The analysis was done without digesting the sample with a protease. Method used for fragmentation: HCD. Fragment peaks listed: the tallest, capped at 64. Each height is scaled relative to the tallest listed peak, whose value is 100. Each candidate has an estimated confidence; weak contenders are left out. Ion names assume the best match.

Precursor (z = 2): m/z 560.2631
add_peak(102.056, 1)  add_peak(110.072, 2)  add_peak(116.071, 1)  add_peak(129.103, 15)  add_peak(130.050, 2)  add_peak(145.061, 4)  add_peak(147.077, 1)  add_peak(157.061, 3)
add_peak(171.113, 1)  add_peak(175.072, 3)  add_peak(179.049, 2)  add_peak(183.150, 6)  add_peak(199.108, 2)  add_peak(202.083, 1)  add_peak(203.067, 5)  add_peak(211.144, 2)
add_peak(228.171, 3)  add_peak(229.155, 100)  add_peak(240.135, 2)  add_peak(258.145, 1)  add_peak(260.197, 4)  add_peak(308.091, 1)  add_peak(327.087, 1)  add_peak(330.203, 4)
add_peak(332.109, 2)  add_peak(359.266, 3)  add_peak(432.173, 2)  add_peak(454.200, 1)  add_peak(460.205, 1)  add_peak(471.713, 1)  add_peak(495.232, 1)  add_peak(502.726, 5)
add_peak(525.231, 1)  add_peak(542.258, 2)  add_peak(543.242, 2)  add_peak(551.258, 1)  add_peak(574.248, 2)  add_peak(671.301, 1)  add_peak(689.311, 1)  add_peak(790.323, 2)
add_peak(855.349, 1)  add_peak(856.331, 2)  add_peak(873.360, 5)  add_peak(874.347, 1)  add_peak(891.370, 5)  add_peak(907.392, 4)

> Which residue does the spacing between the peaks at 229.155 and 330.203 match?
Spacing 101.048 -> threonine (T), residue mass 101.048.

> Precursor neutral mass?
That works out to 1118.512 Da: (m/z − 1.00728) × 2.

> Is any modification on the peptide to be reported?
No modifications to list.

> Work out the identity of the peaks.
229.16	y2+
203.07	b2+
873.36	b8-H2O+
891.37	b8+
330.20	y3+
175.07	a2+
211.14	y2-H2O+
240.14	internal-EK-H2O
432.17	internal-NSET
574.25	b5+
790.32	b7+
199.11	internal-TP
332.11	b3+
258.15	internal-EK
202.08	internal-NS
171.11	internal-TP-CO
874.35	b8-NH3+
551.26	precursor-H2O++
102.06	imm(E)
460.21	b4+

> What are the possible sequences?
SDEKNSETPL, 99%